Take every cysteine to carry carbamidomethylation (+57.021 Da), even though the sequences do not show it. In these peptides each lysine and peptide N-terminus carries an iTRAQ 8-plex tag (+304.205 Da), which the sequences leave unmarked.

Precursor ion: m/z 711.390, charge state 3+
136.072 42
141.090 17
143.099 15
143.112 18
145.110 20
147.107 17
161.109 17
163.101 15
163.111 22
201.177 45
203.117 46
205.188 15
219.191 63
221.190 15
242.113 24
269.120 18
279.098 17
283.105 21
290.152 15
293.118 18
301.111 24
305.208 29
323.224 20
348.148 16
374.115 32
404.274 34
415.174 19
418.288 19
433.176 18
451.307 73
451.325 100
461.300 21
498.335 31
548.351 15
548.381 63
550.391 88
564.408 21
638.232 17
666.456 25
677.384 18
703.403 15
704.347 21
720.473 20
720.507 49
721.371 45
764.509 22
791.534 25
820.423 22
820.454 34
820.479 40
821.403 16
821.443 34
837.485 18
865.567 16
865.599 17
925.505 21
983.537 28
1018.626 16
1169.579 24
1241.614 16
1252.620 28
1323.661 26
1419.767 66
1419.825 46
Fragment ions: 451.325 (y1), 550.391 (y2), 720.507 (y4), 791.534 (y5), 820.454 (b5), 1169.579 (b8), 704.347 (b4-NH3), 1252.620 (b9-H2O), 1323.661 (b10-H2O)
Candidate: SNNTVYN[Deamidated]ATAAGIVK (more likely than not, 80%)

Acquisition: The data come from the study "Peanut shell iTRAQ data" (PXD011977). The sample material stems from Arachis hypogaea. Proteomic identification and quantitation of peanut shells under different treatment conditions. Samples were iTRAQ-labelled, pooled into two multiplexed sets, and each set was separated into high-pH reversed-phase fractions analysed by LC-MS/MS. The sample: run type: fraction series; material: shell; extract: high-pH reversed-phase peptide fraction; itraq channels: mixed treatment conditions. The proteins had been digested by trypsin. Spectrometer: TripleTOF 5600.